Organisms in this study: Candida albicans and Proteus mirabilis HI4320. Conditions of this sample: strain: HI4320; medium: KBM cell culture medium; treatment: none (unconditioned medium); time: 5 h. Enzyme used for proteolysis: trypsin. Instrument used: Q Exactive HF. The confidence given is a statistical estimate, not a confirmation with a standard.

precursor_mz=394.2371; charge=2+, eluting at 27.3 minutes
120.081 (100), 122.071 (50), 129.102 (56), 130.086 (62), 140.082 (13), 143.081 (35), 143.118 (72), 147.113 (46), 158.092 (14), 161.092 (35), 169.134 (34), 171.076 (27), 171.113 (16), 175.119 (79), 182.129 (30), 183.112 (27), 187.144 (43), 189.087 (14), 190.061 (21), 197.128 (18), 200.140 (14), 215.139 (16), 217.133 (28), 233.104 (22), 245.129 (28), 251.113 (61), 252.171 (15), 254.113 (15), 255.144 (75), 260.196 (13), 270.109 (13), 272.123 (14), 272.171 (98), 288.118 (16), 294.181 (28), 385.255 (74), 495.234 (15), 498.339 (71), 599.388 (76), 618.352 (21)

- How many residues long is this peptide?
  A total of 7 residues.

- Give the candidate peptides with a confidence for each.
  STTLIPR
Match confidence: very strong, 99%

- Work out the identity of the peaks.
  y(1) +R 175.119; y(2) +P 272.171; y(3) +I 385.255; y(4) +L 498.339; y(5) +T 599.388; b(2) +ST 189.087; y(1)-17 158.092; y(2)-17 255.144; b(2)-18 171.076; b(3)-18 272.123; a(2) 161.092

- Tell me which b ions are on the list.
  b2.